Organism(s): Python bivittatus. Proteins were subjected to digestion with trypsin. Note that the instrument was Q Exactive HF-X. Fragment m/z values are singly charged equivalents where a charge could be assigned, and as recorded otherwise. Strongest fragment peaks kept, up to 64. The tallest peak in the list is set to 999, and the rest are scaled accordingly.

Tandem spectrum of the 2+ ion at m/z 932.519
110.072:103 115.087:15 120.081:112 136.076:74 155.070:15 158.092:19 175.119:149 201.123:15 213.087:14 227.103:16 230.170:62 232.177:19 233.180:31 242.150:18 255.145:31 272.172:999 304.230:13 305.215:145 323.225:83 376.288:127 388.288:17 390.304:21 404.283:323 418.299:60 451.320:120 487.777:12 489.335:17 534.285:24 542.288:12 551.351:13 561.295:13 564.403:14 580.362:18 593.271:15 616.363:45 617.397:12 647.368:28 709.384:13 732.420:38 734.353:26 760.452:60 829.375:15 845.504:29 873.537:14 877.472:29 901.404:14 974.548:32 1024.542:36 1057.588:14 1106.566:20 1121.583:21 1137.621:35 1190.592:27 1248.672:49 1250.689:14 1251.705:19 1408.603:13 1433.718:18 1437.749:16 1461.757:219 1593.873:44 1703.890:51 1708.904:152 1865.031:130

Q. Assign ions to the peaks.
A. 175.12 y1 +R, 272.17 y2 +P, 1248.67 y10, 404.28 b1 +(+304.21)-V, 616.36 b3 +PD, 877.47 b5 +FN, 1024.54 b6 +F, 1137.62 b7 +L, 158.09 y1-NH3, 255.15 y2-NH3, 376.29 a1, 213.09 int. PD, 734.35 int. PDFNFL, 120.08 imm F, 305.22 intact tag

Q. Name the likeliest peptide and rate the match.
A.
  (+304.21)-VPDFNFLLLNDPR (prob. 0.99)

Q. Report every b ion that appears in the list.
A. b1, b3, b5, b6 and b7.

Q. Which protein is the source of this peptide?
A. Myozenin-2 (MYOZ2, A0A9F2R268), residues 206 to 218.

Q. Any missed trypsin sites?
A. No missed sites.